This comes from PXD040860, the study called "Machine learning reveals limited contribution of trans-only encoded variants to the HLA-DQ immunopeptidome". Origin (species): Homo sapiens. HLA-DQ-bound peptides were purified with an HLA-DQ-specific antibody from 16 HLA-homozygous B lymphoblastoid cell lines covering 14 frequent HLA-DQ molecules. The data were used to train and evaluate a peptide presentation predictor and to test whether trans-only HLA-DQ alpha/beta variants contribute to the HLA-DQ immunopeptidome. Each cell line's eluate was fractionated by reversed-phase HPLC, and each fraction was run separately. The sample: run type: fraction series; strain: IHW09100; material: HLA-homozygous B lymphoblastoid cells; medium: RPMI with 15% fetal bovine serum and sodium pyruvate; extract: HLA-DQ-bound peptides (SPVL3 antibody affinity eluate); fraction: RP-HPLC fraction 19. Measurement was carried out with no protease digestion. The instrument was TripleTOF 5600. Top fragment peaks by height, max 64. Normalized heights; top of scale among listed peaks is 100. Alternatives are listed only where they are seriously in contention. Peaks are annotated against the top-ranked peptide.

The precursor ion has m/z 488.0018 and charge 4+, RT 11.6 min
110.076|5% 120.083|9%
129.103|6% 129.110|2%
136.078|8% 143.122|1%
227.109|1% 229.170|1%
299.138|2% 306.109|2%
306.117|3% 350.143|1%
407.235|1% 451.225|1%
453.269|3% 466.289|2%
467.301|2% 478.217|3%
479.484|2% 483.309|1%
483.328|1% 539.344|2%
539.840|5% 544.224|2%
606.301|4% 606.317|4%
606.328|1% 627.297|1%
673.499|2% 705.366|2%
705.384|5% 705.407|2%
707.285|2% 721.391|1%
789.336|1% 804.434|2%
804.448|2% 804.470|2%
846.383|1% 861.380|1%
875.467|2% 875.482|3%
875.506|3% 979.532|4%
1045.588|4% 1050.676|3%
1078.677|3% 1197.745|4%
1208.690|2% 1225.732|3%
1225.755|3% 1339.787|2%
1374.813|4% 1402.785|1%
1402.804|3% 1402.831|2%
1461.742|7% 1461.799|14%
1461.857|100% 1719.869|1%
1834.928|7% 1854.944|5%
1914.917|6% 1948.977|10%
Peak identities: y4+ (478.217); y5+ +K (606.317); y6+ +V (705.384); y7+ +V (804.448); y8+ +A (875.482); y10+ +AV (1045.588); y11+ +Y (1208.690); y16+ (1834.928); y15-H2O+ (1719.869); p+ (1948.977); immonium Y (136.078)
Plausible peptides:
#1 NPQTHYYAVAVVKKDTD: high
Modified residues: none; Formula: C87H133N23O28; Monoisotopic mass: 1947.9690 Da; Precursor mass error: +4.6 ppm